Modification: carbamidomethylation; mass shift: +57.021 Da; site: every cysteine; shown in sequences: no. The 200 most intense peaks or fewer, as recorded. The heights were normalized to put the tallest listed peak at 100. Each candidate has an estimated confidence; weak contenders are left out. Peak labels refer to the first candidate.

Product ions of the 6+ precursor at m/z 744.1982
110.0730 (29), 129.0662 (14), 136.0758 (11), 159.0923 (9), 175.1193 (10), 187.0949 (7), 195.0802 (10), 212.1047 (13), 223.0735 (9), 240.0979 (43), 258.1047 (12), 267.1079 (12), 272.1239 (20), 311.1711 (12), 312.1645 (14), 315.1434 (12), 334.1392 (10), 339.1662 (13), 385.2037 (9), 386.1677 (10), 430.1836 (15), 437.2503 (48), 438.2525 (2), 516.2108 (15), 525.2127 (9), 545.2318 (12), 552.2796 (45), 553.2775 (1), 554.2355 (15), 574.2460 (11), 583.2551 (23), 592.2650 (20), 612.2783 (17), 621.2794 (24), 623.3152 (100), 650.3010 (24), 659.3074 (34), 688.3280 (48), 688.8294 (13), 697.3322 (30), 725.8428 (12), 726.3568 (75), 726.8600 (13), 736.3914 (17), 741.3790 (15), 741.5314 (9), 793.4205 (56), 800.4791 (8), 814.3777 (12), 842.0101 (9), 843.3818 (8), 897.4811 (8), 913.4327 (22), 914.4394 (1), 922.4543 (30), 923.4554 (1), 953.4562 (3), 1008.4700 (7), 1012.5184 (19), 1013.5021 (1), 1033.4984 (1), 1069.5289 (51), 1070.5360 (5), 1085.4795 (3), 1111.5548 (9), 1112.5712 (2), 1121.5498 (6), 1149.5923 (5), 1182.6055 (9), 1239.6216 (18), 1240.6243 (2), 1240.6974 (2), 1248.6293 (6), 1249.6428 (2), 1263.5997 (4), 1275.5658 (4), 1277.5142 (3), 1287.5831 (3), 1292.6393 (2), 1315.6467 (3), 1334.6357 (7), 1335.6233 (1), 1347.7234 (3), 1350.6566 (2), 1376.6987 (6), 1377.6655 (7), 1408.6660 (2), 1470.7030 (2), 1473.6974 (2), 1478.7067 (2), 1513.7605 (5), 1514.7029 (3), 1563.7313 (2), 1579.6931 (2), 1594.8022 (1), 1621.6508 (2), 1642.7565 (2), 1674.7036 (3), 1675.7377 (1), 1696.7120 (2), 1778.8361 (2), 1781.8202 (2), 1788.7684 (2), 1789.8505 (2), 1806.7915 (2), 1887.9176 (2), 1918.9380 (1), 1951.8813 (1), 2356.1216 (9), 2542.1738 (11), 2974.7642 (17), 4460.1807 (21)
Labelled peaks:
* 110.0730 = H immonium
* 136.0758 = Y immonium
* 159.0923 = W immonium
* 175.1193 = y1
* 240.0979 = b2-H2O
* 258.1047 = b2
* 267.1079 = internal HE
* 272.1239 = internal VDG
* 312.1645 = y5++
* 315.1434 = internal WQ
* 334.1392 = internal FEG
* 339.1662 = b3-H2O
* 437.2503 = y3
* 438.2525 = y3 M+1
* 552.2796 = y4
* 623.3152 = y5
* 736.3914 = y6
* 741.3790 = b7
* 793.4205 = y7
* 922.4543 = y8
* 923.4554 = y8 M+1
* 1069.5289 = y9
* 1070.5360 = y9 M+1
* 1182.6055 = y10
* 1239.6216 = y11
* 1240.6243 = y11 M+1
* 1350.6566 = b12-H2O
* 1376.6987 = y12
* 1513.7605 = y13
* 1778.8361 = y29++
* 1918.9380 = b16
* 2356.1216 = y20
* 2542.1738 = y21
Top hit: EQVDGVLYHEVVHVWQWGLQDYHEHHGIFEGIADYVR
Confidence: probable, 90%
Calculated monoisotopic mass: 4459.1199 Da | Mass error: +5.7 ppm | Matched intensity: 46% | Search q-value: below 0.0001 | Neutral mass: 4459.146 Da | Stretches of unproven order: E1-Q2, V3-L7, H9-Q16, G18-E24, Y35-V36

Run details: Experimental condition: organism: Hordeum vulgare; strain: Golden Promise; material: embryo; extract: phosphopeptide enrichment (HAMMOC, titania). The protease used was trypsin. Acquired on TripleTOF 5600.